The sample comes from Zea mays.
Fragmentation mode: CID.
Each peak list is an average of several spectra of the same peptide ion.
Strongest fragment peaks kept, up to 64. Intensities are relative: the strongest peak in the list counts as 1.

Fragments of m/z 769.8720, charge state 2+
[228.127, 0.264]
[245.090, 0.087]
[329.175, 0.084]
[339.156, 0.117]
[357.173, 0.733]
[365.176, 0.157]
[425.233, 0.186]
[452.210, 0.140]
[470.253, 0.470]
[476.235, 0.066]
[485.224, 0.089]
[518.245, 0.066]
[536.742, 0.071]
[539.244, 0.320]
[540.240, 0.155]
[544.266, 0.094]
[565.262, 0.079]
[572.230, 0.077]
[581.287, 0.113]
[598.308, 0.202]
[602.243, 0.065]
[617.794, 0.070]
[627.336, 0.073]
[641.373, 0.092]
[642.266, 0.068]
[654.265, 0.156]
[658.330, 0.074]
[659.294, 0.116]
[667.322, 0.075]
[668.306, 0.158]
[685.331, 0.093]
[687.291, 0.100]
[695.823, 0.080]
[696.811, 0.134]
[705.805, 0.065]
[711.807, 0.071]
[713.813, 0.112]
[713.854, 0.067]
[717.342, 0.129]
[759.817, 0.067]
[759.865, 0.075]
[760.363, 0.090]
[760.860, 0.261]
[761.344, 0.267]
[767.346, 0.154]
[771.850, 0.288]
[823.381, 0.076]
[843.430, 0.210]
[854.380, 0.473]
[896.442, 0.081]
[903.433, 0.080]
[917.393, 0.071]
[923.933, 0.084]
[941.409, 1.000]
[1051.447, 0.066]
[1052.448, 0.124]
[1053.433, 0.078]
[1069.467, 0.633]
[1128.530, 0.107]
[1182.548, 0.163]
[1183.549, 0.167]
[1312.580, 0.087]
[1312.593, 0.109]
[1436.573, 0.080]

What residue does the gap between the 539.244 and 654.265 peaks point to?
The separation is 115.021, consistent with aspartate (D) at residue mass 115.027.

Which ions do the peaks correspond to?
y3 +MSK = 365.176; y4 +S = 452.210; y5 +S = 539.244; y6 +D = 654.265; y7 +L = 767.346; y8 +S = 854.380; y9 +S = 941.409; y10 +Q = 1069.467; y11 +L = 1182.548; b2 +IN = 228.127; b3 +E = 357.173; b4 +L = 470.253; b5 +Q = 598.308; y10-18 = 1051.447; y10-17 = 1052.448; b3-18 = 339.156; b5-17 = 581.287; b6-18 = 667.322; b6-17 = 668.306; a3 = 329.175; precursor-18^2 = 760.860; precursor-17^2 = 761.344; int. NELQ = 485.224; y5+i = 540.240; y11+i = 1183.549

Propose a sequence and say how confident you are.
INELQSSLDSSMSK
Certainty: confident

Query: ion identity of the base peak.
Identity of m/z 941.409: y9 - the last 9 residues (SSLDSSMSK), charge 1+.